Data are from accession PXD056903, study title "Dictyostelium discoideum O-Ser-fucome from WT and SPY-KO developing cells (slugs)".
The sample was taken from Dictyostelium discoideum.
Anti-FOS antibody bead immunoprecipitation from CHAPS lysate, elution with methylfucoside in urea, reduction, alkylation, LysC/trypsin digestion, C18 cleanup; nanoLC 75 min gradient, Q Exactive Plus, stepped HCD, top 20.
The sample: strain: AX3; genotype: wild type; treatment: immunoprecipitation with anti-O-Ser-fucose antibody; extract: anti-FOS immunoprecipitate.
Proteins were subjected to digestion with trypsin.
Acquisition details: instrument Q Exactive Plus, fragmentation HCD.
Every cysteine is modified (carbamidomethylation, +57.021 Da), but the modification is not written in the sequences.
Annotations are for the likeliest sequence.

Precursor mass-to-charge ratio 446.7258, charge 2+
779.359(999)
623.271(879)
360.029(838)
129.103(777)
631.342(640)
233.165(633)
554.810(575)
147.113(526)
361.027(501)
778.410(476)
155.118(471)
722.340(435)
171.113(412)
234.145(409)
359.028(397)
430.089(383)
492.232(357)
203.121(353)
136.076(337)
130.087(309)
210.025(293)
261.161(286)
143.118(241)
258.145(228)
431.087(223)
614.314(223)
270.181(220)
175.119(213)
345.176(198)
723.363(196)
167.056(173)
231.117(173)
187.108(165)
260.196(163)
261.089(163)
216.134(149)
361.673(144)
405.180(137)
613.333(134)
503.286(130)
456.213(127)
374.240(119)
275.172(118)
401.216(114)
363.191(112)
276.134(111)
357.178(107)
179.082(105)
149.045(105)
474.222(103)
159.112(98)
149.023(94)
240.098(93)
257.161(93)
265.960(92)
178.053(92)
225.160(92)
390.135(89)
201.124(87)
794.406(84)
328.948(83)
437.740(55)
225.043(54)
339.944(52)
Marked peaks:
147.113,y1+
234.145,y2+
363.191,y3+
492.232,y4+
623.271,y5+
722.340,y6+
361.673,y6++
779.359,y7+
171.113,b2+
270.181,b3+
129.103,y1-H2O+
130.087,y1-NH3+
216.134,y2-H2O+
345.176,y3-H2O+
474.222,y4-H2O+
143.118,a2+
390.135,internal MEE
Putative peptide: LGVMEESK
Confidence in the match: very high
Mods: none
Elemental formula: C37H65N9O14S
Calculated monoisotopic mass: 891.4372 Da
Mass error: -0.1 ppm
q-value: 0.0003
From protein: Small ribosomal subunit protein uS4 (rps9, P14132)
Protein positions: 80-87
Protein's organism: Dictyostelium discoideum
Residues whose order the peaks leave open: none